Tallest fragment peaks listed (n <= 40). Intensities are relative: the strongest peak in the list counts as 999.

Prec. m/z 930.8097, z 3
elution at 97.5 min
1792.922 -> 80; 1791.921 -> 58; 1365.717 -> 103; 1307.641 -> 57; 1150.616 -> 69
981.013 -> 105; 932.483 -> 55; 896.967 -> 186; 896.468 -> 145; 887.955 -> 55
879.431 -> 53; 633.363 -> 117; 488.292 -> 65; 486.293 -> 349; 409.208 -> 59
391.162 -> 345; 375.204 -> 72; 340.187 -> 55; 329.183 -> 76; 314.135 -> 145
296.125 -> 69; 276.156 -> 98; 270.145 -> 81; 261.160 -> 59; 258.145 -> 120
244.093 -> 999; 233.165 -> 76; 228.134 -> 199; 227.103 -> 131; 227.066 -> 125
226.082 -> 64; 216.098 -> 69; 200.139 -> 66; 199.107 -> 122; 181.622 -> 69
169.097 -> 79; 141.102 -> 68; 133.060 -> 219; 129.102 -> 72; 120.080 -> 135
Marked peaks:
- y2+, 276.156
- y4+, 486.293
- y5+, 633.363
- b2+, 244.093
- b3+, 391.162
- y1-H2O+, 129.102
- y2-H2O+, 258.145
- b2-H2O+, 226.082
- b2-NH3+, 227.066
- a2+, 216.098
- int(PA-CO), 141.102
- int(PA), 169.097
- int(TP), 199.107
- int(IN-CO), 200.139
- int(PE), 227.103
- int(IN), 228.134
- int(FI-CO), 233.165
- int(FI), 261.160
- int(TPA), 270.145
- int(PES-H2O), 296.125
- int(PES), 314.135
- int(NLT), 329.183
- int(PIE), 340.187
- int(FIN), 375.204
- imm. F, 120.080
Ranked matches: {"DQFINLTPAPESINTTSAEKFPIEK": 0.60, "anything else": 0.40}
Neutral mass: 2789.407 Da

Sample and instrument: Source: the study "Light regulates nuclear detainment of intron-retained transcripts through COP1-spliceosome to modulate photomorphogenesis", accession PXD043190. The sample comes from Arabidopsis thaliana. Proteolysis was carried out with trypsin. Fragmentation: HCD; instrument: Orbitrap Fusion.